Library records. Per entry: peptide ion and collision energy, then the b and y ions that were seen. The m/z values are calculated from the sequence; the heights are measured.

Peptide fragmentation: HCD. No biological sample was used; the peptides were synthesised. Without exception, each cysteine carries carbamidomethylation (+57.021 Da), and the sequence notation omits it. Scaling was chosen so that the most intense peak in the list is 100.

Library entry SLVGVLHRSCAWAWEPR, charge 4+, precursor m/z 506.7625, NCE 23
175.12 2 y_1
201.12 23 b_2
272.17 30 y_2
294.15 7 y_4 2+
300.19 2 b_3
329.67 2 y_5 2+
401.21 15 y_3
456.24 5 b_12 3+
523.59 2 y_12 3+
541.95 2 b_14 3+
555.30 5 b_10 2+
556.61 2 y_13 3+
575.62 21 y_14 3+
587.29 32 y_4
590.82 12 b_11 2+
608.64 100 y_15 3+
646.34 4 y_16 3+
658.33 18 y_5
659.81 2 y_10 2+
683.86 15 b_12 2+
719.37 31 b_13 2+
728.34 7 y_11 2+
784.88 4 y_12 2+
812.41 4 b_14 2+
844.41 2 y_6
862.93 2 y_14 2+

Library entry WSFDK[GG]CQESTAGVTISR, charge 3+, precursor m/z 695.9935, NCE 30
175.12 8 y_1
262.15 10 y_2
274.12 15 b_2
375.24 9 y_3
421.19 2 b_3
469.69 2 b_6 2+
476.28 43 y_4
536.21 6 b_4
575.35 15 y_5
598.25 3 b_8 2+
632.37 100 y_6
654.81 2 y_12 2+
703.41 65 y_7
775.88 6 y_13 2+
778.35 6 b_5
804.46 40 y_8
833.40 3 y_14 2+
891.49 51 y_9
906.93 6 y_15 2+
950.45 5 y_16 2+
1020.53 20 y_10
1066.44 3 b_7
1148.59 8 y_11
1308.62 6 y_12

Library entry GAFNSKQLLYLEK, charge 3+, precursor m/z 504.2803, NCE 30
129.07 23 b_2
147.11 21 y_1
276.16 29 y_2
276.66 5 y_4 2+
303.16 6 b_6 2+
333.20 4 y_5 2+
367.19 3 b_7 2+
389.24 38 y_3
423.73 3 b_8 2+
517.82 2 y_8 2+
552.30 100 y_4
561.33 3 y_9 2+
605.30 13 b_6
618.35 17 y_10 2+
665.39 66 y_5
691.89 16 y_11 2+
733.36 19 b_7
778.47 33 y_6
846.45 14 b_8
906.53 16 y_7
959.53 2 b_9
1235.70 1 y_10

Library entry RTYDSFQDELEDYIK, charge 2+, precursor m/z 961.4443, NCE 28
147.11 65 y_1
258.16 3 b_2
260.20 49 y_2
421.22 8 b_3
423.26 62 y_3
449.71 2 b_7 2+
507.22 7 b_8 2+
536.25 97 b_4
538.29 40 y_4
571.74 28 b_9 2+
623.28 7 b_5
628.28 19 b_10 2+
667.33 17 y_5
692.80 16 b_11 2+
750.32 35 b_12 2+
770.35 17 b_6
780.41 14 y_6
831.85 12 b_13 2+
832.87 2 y_13 2+
888.39 4 b_14 2+
898.41 31 b_7
909.46 34 y_7
1013.43 56 b_8
1024.48 8 y_8
1142.47 52 b_9
1152.54 3 y_9
1255.56 20 b_10
1299.61 2 y_10
1384.60 31 b_11
1386.64 37 y_11
1499.63 100 b_12
1662.69 48 b_13
1664.73 10 y_13
1765.78 2 y_14
1775.78 31 b_14

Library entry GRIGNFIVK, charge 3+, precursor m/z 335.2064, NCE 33
147.11 100 y_1
214.13 41 b_2
246.18 67 y_2
327.21 13 b_3
359.27 20 y_3
384.24 30 b_4
498.28 59 b_5
506.33 5 y_4
645.35 29 b_6

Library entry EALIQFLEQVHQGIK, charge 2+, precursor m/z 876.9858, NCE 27
147.11 13 y_1
201.09 37 b_2
260.20 3 y_2
314.17 100 b_3
317.22 23 y_3
427.26 29 b_4
445.28 26 y_4
526.30 2 y_9 2+
555.31 14 b_5
582.34 46 y_5
599.83 6 y_10 2+
654.85 11 b_11 2+
663.86 24 y_11 2+
681.40 20 y_6
702.38 22 b_6
720.40 42 y_12 2+
747.39 3 b_13 2+
776.95 23 y_13 2+
803.93 2 b_14 2+
809.46 26 y_7
812.46 6 y_14 2+
815.47 9 b_7
938.51 52 y_8
944.51 6 b_8
1051.59 51 y_9
1072.57 5 b_9
1171.64 8 b_10
1198.66 76 y_10
1308.69 18 b_11
1326.72 61 y_11
1436.75 8 b_12
1439.80 13 y_12
1493.77 2 b_13
1606.86 5 b_14

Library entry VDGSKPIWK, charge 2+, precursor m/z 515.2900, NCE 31
147.11 54 y_1
215.10 33 b_2
272.12 6 b_3
333.19 37 y_2
359.16 2 b_4
408.24 85 y_7 2+
446.28 4 y_3
465.76 100 y_8 2+
487.25 6 b_5
543.33 73 y_4
671.42 15 y_5
697.39 27 b_7
758.46 10 y_6
815.48 81 y_7
883.47 23 b_8
930.50 77 y_8

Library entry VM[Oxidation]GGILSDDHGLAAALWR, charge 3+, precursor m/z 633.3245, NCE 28
175.12 3 y_1
247.11 13 b_2
304.13 2 b_3
361.15 3 b_4
361.20 2 y_2
474.24 2 b_5
497.78 5 y_9 2+
545.32 3 y_4
549.75 1 b_11 2+
555.30 6 y_10 2+
612.81 3 y_11 2+
616.36 5 y_5
656.33 16 y_12 2+
687.39 8 y_6
712.87 28 y_13 2+
769.41 6 y_14 2+
797.92 10 y_15 2+
800.48 4 y_7
826.43 100 y_16 2+
857.50 11 y_8
899.95 15 y_17 2+
994.56 3 y_9
1109.59 1 y_10
1224.61 1 y_11
1311.64 3 y_12

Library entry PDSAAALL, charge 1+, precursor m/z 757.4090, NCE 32
213.09 30 b_2
245.19 6 y_2
300.12 52 b_3
371.16 44 b_4
442.19 66 b_5
513.23 100 b_6
626.31 20 b_7

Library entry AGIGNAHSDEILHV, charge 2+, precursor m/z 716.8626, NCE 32
242.15 4 b_3
255.15 100 y_2
299.17 3 b_4
368.23 14 y_3
413.21 4 b_5
475.24 7 y_8 2+
476.71 2 b_10 2+
481.31 4 y_4
484.25 6 b_6
510.76 4 y_9 2+
533.25 2 b_11 2+
567.78 4 y_10 2+
596.29 16 y_11 2+
610.36 4 y_5
621.31 14 b_7
652.83 6 y_12 2+
658.32 17 b_13 2+
681.34 6 y_13 2+
708.34 16 b_8
725.38 4 y_6
812.41 15 y_7
823.37 7 b_9
949.47 21 y_8
952.41 24 b_10
1020.51 8 y_9
1065.50 40 b_11
1134.55 3 y_10
1178.58 50 b_12
1191.58 8 y_11

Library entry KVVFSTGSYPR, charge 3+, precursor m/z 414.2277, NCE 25
136.59 4 y_2 2+
175.12 10 y_1
218.12 7 y_3 2+
228.17 2 b_2
261.64 4 y_4 2+
272.17 73 y_2
290.15 4 y_5 2+
327.24 19 b_3
340.67 5 y_6 2+
435.24 47 y_3
474.31 24 b_4
522.27 55 y_4
561.34 17 b_5
579.29 100 y_5
662.39 5 b_6
680.34 16 y_6
719.41 6 b_7
767.37 3 y_7
806.44 5 b_8

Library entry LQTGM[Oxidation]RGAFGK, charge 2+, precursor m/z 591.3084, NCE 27
147.11 18 y_1
204.13 37 y_2
242.15 51 b_2
343.20 7 b_3
351.20 17 y_3
470.74 21 y_9 2+
479.26 6 y_5
489.74 4 b_9 2+
518.26 4 b_10 2+
534.77 40 y_10 2+
831.41 12 b_8
839.42 21 y_8
940.47 100 y_9
978.48 35 b_9
1035.50 15 b_10

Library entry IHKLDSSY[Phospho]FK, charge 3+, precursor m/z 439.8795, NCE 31
147.11 16 y_1
251.15 18 b_2
294.18 22 y_2
304.18 8 b_5 2+
312.63 1 y_4 2+
347.70 2 b_6 2+
356.14 2 y_5 2+
379.25 9 b_3
492.33 6 b_4
512.73 3 b_8 2+
534.24 28 y_8 2+
537.21 26 y_3
602.77 100 y_9 2+
607.36 3 b_5
624.24 28 y_4
711.27 40 y_5
781.42 1 b_7
826.30 23 y_6
939.39 47 y_7
1067.48 11 y_8